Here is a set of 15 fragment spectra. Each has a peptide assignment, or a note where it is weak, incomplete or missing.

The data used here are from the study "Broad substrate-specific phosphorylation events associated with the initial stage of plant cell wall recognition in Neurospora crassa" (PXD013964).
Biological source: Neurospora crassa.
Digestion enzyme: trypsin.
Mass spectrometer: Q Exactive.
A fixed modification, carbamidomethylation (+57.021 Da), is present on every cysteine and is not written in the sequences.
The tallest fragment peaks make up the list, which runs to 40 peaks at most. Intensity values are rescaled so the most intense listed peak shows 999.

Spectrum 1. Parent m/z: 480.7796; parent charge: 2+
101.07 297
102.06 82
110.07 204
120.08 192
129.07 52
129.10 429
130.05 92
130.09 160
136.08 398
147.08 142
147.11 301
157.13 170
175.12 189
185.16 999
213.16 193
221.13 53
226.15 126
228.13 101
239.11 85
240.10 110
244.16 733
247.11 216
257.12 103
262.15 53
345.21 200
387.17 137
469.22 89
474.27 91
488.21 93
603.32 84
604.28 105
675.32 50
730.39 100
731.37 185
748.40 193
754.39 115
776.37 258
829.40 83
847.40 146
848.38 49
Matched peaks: {"y1": 147.11, "y2": 244.16, "y3": 345.21, "y6": 748.40, "b2": 213.16, "y1-H2O": 129.10, "y1-NH3": 130.09, "y2-H2O": 226.15, "y4-H2O": 474.27, "y5-NH3": 603.32, "y6-H2O": 730.39, "y6-NH3": 731.37, "a2": 185.16, "int. VQ": 228.13, "int. QQ": 257.12, "imm(Q)": 101.07, "imm(F)": 120.08}
Ranked matches: {"LVQQFTPK": "high, 99%"}
Backbone bonds with an ion: 4 of 7
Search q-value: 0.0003

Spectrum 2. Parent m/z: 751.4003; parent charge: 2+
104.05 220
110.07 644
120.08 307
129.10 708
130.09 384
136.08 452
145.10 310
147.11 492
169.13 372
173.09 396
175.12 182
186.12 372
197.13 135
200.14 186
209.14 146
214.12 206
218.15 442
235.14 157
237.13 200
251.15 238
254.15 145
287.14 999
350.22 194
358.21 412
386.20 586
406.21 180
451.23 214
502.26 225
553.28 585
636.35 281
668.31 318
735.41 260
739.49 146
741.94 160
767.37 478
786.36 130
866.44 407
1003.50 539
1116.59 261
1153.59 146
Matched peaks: {"y1": 147.11, "y2": 218.15, "y4": 406.21, "y5": 553.28, "y6": 668.31, "y7": 767.37, "y8": 866.44, "y9": 1003.50, "y9++": 502.26, "y10": 1116.59, "b2": 173.09, "b3": 287.14, "b4": 386.20, "b6": 636.35, "b7": 735.41, "b11": 1153.59, "y1-H2O": 129.10, "y1-NH3": 130.09, "y2-H2O": 200.14, "a2": 145.10, "a4": 358.21, "int. NV-CO": 186.12, "int. HV-CO": 209.14, "int. NV": 214.12, "int. HV": 237.13, "int. IH": 251.15, "int. VIH": 350.22, "int. HVVD": 451.23, "imm(M)": 104.05, "imm(H)": 110.07, "imm(F)": 120.08}
Ranked matches: {"TANVIHVVDFGMAK": "fairly high, 90%"}
Backbone bonds with an ion: 12 of 13
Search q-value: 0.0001

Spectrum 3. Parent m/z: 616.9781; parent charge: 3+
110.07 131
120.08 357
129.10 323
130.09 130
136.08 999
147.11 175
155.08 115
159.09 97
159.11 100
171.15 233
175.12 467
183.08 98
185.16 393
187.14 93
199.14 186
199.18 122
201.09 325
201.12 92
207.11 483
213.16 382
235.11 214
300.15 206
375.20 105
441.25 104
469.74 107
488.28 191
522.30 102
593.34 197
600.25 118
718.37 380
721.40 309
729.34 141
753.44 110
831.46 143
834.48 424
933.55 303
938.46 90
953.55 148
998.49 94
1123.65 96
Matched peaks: {"y1": 175.12, "y3": 375.20, "y4": 488.28, "y6": 718.37, "y7": 831.46, "b7": 729.34}
Ranked matches: {"AGEKDDLSTTLTELAER": "fairly high, 90%"}
Backbone bonds with an ion: 6 of 16
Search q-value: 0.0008

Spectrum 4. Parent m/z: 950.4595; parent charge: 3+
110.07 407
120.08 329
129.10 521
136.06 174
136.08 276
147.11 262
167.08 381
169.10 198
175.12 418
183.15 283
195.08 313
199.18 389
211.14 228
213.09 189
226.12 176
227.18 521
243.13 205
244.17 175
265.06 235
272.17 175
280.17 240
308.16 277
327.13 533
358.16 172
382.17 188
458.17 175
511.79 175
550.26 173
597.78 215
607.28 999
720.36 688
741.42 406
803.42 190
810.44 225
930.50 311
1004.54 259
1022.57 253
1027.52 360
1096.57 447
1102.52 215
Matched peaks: {"y1": 175.12, "y5": 550.26, "y6": 607.28, "y7": 720.36, "y9": 930.50, "y11++": 597.78, "b2": 243.13, "y11-H3PO4": 1096.57, "int. IED": 358.16}
Ranked matches: {"LETGLEEDQVIIEDAPS[+79.9663]PIIGSSNSR": "fairly high, 90%"}
Backbone bonds with an ion: 7 of 25
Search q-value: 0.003

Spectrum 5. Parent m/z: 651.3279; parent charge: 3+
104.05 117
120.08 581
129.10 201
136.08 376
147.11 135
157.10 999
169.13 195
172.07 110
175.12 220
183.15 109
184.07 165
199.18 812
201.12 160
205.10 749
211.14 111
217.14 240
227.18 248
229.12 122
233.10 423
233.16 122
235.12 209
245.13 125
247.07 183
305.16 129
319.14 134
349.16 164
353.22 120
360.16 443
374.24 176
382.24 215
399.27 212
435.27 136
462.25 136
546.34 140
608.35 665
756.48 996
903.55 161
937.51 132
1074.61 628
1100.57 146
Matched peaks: {"y1": 147.11, "y3": 374.24, "y5": 608.35, "y8": 937.51, "y9": 1100.57, "b2": 233.10, "y1-H2O": 129.10, "a2": 205.10, "int. PHN": 349.16, "int. LMD": 360.16, "int. LPHN": 462.25, "imm(M)": 104.05, "imm(F)": 120.08, "imm(Y)": 136.08}
Ranked matches: {"TMLMDLFYDTLPHNIK": "fairly high, 90%"}
Backbone bonds with an ion: 6 of 15
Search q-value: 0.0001

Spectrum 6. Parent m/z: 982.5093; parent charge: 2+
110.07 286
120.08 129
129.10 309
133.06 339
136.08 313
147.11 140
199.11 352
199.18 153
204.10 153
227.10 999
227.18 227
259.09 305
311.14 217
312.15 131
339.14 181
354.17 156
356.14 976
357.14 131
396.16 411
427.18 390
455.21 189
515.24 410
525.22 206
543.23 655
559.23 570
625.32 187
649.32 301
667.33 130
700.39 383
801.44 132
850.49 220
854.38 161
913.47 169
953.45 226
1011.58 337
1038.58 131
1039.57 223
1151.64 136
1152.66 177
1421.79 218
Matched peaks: {"y1": 147.11, "y6": 700.39, "y7": 801.44, "y9": 1011.58, "y13": 1421.79, "b4": 339.14, "b5": 396.16, "b6": 543.23, "b9": 854.38, "b10": 953.45, "y1-H2O": 129.10, "b6-H2O": 525.22, "a4": 311.14, "a6": 515.24, "int. PVD": 312.15, "int. PEE": 356.14, "int. PEEV": 455.21, "int. PLTPEE": 667.33, "imm(H)": 110.07, "imm(F)": 120.08}
Ranked matches: {"SGGHGFPVDVPLTPEEVVK": "fairly high, 90%"}
Backbone bonds with an ion: 8 of 18
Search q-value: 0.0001

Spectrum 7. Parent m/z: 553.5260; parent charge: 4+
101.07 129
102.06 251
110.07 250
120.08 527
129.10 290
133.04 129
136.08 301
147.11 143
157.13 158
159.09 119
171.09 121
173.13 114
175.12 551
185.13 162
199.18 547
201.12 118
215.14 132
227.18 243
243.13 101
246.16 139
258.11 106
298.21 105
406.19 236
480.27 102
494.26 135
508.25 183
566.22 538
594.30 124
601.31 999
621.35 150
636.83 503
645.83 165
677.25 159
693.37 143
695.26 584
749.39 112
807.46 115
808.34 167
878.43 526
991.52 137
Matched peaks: {"y1": 175.12, "y2": 246.16, "y3": 406.19, "y4": 566.22, "y5": 695.26, "y6": 808.34, "b11++": 645.83, "y5-H2O": 677.25, "b8-H2O++": 494.26, "b10-H2O++": 601.31, "b11-H2O++": 636.83, "b12-H2O++": 693.37, "a1": 102.06, "int. AL-CO": 157.13, "int. AL": 185.13, "int. LL-CO": 199.18, "int. LE-CO": 215.14, "int. LL": 227.18, "int. LE": 243.13, "int. ALL": 298.21, "imm(Q)": 101.07, "imm(H)": 110.07, "imm(F)": 120.08, "imm(C(cam))": 133.04}
Ranked matches: {"EPQHFRPLVDALLECCAR": "fairly high, 90%"}
Backbone bonds with an ion: 7 of 17
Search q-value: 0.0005

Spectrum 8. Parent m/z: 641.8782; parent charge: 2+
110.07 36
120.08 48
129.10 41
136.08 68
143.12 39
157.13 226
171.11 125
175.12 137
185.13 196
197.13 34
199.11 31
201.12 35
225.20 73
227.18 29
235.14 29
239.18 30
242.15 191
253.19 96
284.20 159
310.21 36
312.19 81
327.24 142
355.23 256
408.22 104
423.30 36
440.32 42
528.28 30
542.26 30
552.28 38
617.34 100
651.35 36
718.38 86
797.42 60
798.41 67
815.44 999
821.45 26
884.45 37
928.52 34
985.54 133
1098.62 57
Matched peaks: {"y1": 175.12, "y6": 617.34, "y7": 718.38, "y8": 815.44, "y8++": 408.22, "y9": 928.52, "y10": 985.54, "y11": 1098.62, "b2": 185.13, "b4": 355.23, "y8-H2O": 797.42, "y8-NH3": 798.41, "a2": 157.13, "a4": 327.24, "int. LG-CO": 143.12, "int. LG": 171.11, "int. PT": 199.11, "int. IL": 227.18, "int. ILG": 284.20, "int. LPT": 312.19}
Ranked matches: {"AILGLPTGSAQVR": "high, 99%"}
Backbone bonds with an ion: 7 of 12
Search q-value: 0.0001

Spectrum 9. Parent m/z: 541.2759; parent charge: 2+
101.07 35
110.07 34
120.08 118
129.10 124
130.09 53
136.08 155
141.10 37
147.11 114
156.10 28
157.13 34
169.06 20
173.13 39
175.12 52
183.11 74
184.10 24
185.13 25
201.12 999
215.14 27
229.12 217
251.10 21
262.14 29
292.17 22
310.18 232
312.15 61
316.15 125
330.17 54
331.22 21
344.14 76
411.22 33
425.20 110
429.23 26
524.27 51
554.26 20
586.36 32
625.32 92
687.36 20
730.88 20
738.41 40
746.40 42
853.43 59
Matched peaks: {"y1": 147.11, "y2": 310.18, "y3": 425.20, "y4": 524.27, "y5": 625.32, "y6": 738.41, "y7": 853.43, "b2": 229.12, "b3": 344.14, "y1-H2O": 129.10, "y1-NH3": 130.09, "y2-H2O": 292.17, "a2": 201.12, "a3": 316.15, "int. IT": 215.14, "int. DIT-H2O": 312.15, "int. DIT": 330.17, "int. DITV": 429.23, "imm(Y)": 136.08}
Ranked matches: {"DLDITVDYK": "high, 99%"}
Backbone bonds with an ion: 7 of 8
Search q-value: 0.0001

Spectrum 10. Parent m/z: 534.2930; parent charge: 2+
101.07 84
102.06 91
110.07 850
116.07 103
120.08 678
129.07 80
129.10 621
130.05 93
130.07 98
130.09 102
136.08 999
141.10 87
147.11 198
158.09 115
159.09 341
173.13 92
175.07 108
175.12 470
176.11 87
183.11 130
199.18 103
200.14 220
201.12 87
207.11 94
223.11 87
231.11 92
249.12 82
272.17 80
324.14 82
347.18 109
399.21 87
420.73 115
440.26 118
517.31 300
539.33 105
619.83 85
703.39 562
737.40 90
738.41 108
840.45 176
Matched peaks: {"y1": 175.12, "y4": 517.31, "y5": 703.39, "y6": 840.45, "y6++": 420.73, "y1-NH3": 158.09, "b3-H2O": 347.18, "a2": 200.14, "imm(Q)": 101.07, "imm(H)": 110.07, "imm(W)": 159.09}
Ranked matches: {"NLHWLQTR": "high, 99%"}
Backbone bonds with an ion: 4 of 7
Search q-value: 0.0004

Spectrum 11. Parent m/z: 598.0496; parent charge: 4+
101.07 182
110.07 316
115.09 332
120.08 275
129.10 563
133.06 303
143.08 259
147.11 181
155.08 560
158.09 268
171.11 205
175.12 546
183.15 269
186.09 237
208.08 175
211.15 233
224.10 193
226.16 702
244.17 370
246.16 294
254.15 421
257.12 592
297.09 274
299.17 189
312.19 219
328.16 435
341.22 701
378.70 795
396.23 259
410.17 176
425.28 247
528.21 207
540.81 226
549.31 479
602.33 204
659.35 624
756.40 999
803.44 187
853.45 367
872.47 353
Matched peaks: {"y1": 175.12, "y2": 246.16, "y6": 602.33, "y7": 659.35, "y8": 756.40, "y8++": 378.70, "y1-NH3": 158.09, "b3-H3PO4": 224.10, "int. PGV": 254.15, "int. TPI": 312.19}
Ranked matches: {"GS[+79.9663]PPPPETPIVEPGVVPGGGIEAR": "low, 55%", "GSPPPPET[+79.9663]PIVEPGVVPGGGIEAR": "very low, 35%"}

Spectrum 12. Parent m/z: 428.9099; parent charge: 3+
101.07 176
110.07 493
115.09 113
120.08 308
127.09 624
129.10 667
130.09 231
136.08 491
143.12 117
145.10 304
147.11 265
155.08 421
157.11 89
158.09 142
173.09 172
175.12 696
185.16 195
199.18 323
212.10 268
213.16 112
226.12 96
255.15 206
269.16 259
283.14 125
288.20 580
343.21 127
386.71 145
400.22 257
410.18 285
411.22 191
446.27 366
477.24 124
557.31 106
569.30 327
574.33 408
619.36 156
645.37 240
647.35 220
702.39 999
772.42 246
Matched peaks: {"y1": 147.11, "y7": 772.42, "y7++": 386.71, "y1-H2O": 129.10, "y1-NH3": 130.09, "a2": 199.18}
Ranked matches: {"IITANPDKDVAK": "low, 60%"}

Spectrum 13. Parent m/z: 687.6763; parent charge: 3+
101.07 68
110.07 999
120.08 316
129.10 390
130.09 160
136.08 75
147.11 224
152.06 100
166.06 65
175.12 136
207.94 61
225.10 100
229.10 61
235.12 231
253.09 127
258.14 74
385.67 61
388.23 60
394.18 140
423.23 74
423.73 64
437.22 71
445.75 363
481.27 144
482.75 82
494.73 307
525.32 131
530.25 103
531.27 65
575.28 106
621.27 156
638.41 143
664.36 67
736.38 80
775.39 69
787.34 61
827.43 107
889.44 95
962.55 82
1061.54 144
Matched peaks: {"y1": 147.11, "y5": 575.28, "y7": 775.39, "y8": 889.44, "b6": 736.38, "b7++": 437.22, "b8++": 494.73, "b9++": 530.25, "y1-H2O": 129.10, "y1-NH3": 130.09, "y2-H2O": 258.14, "b2-NH3++": 120.08, "b5-H3PO4": 525.32, "b7-H3PO4++": 388.23, "b8-H3PO4++": 445.75, "b9-H3PO4++": 481.27, "int. HD-CO": 225.10, "int. NN": 229.10, "int. HD": 253.09, "imm(H)": 110.07}
Ranked matches: {"VRTS[+79.9663]VLHDALNSINNAEK": "medium, 70%", "VRT[+79.9663]SVLHDALNSINNAEK": "very low, 30%"}

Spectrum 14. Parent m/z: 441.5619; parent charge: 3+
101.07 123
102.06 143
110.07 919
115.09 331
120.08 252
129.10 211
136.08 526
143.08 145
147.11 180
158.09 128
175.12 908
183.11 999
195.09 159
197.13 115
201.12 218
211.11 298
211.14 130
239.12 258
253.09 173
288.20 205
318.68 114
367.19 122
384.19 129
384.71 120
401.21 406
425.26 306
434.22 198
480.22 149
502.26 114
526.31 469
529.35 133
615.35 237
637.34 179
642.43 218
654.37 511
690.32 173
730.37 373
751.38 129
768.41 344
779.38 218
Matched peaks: {"y1": 175.12, "y3": 401.21, "y4": 502.26, "y5": 615.35, "y6": 730.37, "y7++": 434.22, "y1-NH3": 158.09, "y3-NH3": 384.19, "b2-H2O": 211.11, "b7-H2O": 690.32, "a1": 102.06, "a2": 201.12, "imm(H)": 110.07}
Ranked matches: {"EVGGLHDLTPER": "high, 99%"}
Backbone bonds with an ion: 6 of 11
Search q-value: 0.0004

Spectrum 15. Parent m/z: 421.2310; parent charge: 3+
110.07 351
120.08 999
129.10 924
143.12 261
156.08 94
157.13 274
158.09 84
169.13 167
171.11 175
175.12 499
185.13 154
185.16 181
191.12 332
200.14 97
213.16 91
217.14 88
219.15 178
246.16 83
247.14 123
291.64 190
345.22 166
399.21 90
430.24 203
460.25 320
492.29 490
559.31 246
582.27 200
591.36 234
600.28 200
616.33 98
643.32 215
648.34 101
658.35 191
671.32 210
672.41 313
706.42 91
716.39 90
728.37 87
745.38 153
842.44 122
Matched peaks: {"y1": 175.12, "y2": 246.16, "y3": 345.22, "y4": 492.29, "y5": 591.36, "b4": 399.21, "b6": 600.28, "b7": 671.32, "y1-NH3": 158.09, "b6-H2O": 582.27, "b6-H2O++": 291.64, "a7": 643.32, "imm(F)": 120.08}
Ranked matches: {"RGQGNSAVFVAR": "high, 99%"}
Backbone bonds with an ion: 7 of 11
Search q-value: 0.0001